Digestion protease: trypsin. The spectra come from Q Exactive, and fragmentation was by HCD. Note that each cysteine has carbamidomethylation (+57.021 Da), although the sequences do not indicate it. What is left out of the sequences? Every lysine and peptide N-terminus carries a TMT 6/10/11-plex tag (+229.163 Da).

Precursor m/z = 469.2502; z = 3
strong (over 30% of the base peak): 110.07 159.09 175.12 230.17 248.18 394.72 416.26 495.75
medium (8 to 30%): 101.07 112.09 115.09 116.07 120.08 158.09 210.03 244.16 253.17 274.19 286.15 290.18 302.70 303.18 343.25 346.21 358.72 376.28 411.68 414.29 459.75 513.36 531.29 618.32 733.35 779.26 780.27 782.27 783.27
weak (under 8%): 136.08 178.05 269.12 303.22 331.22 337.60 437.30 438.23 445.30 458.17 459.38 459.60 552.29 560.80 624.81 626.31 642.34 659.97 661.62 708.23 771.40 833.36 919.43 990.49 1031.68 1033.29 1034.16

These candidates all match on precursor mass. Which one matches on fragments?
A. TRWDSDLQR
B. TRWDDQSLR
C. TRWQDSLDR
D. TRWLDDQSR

A; TRWDSDLQR. Ion matches (b and y): 14 for A, 7 for B, 5 for C and 5 for D.

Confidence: 99%
Peak identities:
Q immonium: 101.07
R-17 immonium: 112.09
y1-17: 158.09
W immonium: 159.09
y1: 175.12
whole tag: 230.17
b2(2+): 244.16
y2-17: 286.15
y2: 303.18
a1: 303.22
b1: 331.22
b4(2+): 394.72
y3: 416.26
b5(2+): 438.23
b6(2+): 495.75
y4: 531.29
b7(2+): 552.29
y5: 618.32
y6: 733.35
b4-17: 771.40
y7: 919.43
b6: 990.49